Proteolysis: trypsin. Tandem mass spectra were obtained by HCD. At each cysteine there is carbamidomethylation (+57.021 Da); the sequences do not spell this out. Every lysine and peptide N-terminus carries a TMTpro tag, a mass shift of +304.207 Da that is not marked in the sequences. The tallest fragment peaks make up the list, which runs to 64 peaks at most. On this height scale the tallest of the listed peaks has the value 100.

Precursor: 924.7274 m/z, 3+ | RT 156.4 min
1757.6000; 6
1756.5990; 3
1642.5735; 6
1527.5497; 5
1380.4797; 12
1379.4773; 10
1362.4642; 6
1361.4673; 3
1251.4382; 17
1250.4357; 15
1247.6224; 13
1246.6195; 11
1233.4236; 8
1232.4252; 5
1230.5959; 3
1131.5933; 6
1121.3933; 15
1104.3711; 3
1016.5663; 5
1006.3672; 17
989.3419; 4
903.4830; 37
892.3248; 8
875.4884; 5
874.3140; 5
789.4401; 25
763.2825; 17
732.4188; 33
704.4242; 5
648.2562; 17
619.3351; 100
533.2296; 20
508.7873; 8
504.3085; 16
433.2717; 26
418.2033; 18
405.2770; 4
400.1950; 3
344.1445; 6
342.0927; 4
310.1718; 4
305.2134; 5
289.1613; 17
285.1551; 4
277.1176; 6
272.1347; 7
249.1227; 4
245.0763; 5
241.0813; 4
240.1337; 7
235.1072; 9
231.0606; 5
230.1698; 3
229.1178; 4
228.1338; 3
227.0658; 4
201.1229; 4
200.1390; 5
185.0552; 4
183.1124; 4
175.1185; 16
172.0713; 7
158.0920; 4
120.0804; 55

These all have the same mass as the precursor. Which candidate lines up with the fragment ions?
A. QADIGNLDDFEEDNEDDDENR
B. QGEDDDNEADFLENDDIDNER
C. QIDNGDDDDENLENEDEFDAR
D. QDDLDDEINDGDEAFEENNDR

Best fit: A

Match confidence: confident, 99%
Fragment annotation: y1 at 175.1185, y2 at 289.1613, y3 at 418.2033, y4 at 533.2296, y5 at 648.2562, y6 at 763.2825, y7 at 892.3248, y8 at 1006.3672, y9 at 1121.3933, y10 at 1250.4357, y11 at 1379.4773, y14 at 1756.5990, b1 at 433.2717, b2 at 504.3085, b3 at 619.3351, b4 at 732.4188, b5 at 789.4401, b6 at 903.4830, b7 at 1016.5663, b8 at 1131.5933, b9 at 1246.6195, y1-NH3 at 158.0920, y2-NH3 at 272.1347, y3-H2O at 400.1950, y7-H2O at 874.3140, y8-NH3 at 989.3419, y9-NH3 at 1104.3711, y10-H2O at 1232.4252, y11-H2O at 1361.4673, y11-NH3 at 1362.4642, a1 at 405.2770, a4 at 704.4242, a6 at 875.4884, internal-GN at 172.0713, internal-NL-CO at 200.1390, internal-DI-CO at 201.1229, internal-ED-H2O at 227.0658, internal-NL at 228.1338, internal-DI at 229.1178, internal-DD at 231.0606, internal-ED at 245.0763, internal-FE-CO at 249.1227, internal-FE at 277.1176, internal-IGN at 285.1551, internal-LDD at 344.1445, imm. F at 120.0804, tag ion at 305.2134, y10-H2O isotope at 1233.4236, b9 isotope at 1247.6224, y10 isotope at 1251.4382, y11 isotope at 1380.4797